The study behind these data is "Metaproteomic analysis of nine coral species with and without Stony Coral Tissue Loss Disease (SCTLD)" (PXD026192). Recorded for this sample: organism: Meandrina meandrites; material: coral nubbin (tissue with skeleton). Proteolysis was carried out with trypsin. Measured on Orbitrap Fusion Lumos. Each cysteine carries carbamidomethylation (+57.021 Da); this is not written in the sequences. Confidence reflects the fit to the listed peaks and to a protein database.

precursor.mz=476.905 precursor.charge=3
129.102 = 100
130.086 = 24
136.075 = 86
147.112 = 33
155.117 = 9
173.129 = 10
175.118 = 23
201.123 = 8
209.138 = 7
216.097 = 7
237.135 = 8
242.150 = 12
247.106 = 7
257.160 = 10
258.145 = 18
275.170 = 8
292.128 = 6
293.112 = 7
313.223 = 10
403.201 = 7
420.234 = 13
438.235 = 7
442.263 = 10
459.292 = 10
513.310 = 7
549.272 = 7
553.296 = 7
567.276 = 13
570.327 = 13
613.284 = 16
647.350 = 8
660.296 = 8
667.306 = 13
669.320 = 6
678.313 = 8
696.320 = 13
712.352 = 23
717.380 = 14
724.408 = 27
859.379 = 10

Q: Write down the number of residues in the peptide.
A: 11 residues long.

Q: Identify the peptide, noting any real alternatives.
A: {"KLAEQYEEYQK": "99%"}

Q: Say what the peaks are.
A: 147.112 is y1; 275.170 is y2; 438.235 is y3; 567.276 is y4; 696.320 is y5; 859.379 is y6; 313.223 is b3; 442.263 is b4; 570.327 is b5; 129.102 is y1-18; 130.086 is y1-17; 257.160 is y2-18; 258.145 is y2-17; 549.272 is y4-18; 678.313 is y5-18; 553.296 is b5-17; 292.128 is internal QY; 293.112 is internal YE; 136.075 is imm Y

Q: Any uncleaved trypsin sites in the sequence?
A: Cleavage did not occur after K1; the total is 1.

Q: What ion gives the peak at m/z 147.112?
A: m/z 147.112 is labelled y1, which refers to the last residue (K), charge 1+.